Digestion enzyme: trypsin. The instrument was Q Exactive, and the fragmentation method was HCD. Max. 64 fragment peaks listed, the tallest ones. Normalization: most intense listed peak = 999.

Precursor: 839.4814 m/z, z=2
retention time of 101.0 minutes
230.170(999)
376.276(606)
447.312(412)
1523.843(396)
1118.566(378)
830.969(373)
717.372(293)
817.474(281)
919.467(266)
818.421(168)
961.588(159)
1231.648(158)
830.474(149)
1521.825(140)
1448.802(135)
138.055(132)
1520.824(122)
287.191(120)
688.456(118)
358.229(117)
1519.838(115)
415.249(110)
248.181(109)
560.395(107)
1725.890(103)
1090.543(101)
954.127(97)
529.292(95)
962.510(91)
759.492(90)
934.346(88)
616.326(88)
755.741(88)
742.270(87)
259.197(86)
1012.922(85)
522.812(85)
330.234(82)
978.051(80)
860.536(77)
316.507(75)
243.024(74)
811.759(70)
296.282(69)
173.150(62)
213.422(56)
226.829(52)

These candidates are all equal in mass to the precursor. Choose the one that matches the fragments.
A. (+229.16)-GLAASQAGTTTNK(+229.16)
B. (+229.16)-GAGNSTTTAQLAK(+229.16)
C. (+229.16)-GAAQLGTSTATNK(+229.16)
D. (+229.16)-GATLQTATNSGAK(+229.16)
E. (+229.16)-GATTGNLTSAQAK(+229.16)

Choose B, (+229.16)-GAGNSTTTAQLAK(+229.16).

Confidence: very high
Fragment ions: whole tag 230.170, a1 259.197, b1 287.191, a2 330.234, b2 358.229, y1 376.276, b3 415.249, y2 447.312, y8-18^2 522.812, b4 529.292, y3 560.395, b5 616.326, y4 688.456, b6 717.372, y5 759.492, b7 818.421, parent-18^2 830.474, parent-17^2 830.969, y6 860.536, b8 919.467, y7 961.588, b10 1118.566, b11 1231.648